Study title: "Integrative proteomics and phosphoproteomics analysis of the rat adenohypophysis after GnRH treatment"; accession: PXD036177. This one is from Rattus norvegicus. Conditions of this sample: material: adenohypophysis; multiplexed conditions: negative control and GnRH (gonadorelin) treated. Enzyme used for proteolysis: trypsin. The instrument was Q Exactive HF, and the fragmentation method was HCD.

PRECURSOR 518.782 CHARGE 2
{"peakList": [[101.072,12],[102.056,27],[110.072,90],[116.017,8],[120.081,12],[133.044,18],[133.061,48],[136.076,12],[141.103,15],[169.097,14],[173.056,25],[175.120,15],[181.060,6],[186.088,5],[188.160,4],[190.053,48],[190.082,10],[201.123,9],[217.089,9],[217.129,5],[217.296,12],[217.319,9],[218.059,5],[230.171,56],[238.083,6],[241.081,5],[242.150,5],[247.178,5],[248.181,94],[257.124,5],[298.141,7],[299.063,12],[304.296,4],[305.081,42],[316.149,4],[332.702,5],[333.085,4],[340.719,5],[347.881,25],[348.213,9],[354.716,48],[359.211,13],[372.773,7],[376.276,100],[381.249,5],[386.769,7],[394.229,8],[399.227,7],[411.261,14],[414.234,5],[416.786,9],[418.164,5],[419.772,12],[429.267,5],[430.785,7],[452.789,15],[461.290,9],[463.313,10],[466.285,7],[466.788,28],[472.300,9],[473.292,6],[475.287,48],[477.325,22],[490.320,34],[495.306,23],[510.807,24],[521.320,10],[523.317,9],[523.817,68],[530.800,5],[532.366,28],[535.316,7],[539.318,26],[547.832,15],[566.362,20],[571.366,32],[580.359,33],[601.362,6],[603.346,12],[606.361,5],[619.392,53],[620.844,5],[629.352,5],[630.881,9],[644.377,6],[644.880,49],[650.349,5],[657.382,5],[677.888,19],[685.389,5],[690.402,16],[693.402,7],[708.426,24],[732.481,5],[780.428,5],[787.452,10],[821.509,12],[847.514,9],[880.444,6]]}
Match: [+42.0106]-M[+15.9949]DLSGVK[+229.1629]
Estimated probability: 0.99
Formula: C41[13C]4H78N9[15N]O15S
Matched intensity: 20%
Bond coverage: 5 of 6
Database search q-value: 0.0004
Source protein: RNA-binding protein with serine-rich domain 1 (Rnps1, Q6AYK1)
Taxon: Rattus norvegicus
Neutral mass: 1035.549 Da
Labelled peaks:
| m/z | ion |
|---|---|
| 376.276 | y1 |
| 230.171 | whole tag |
| 619.392 | y4 |
| 190.053 | b1 |
| 305.081 | b2 |
| 532.366 | y3 |
| 847.514 | y6 |
| 418.164 | b3 |
| 241.081 | b2-CH4SO |
| 732.481 | y5 |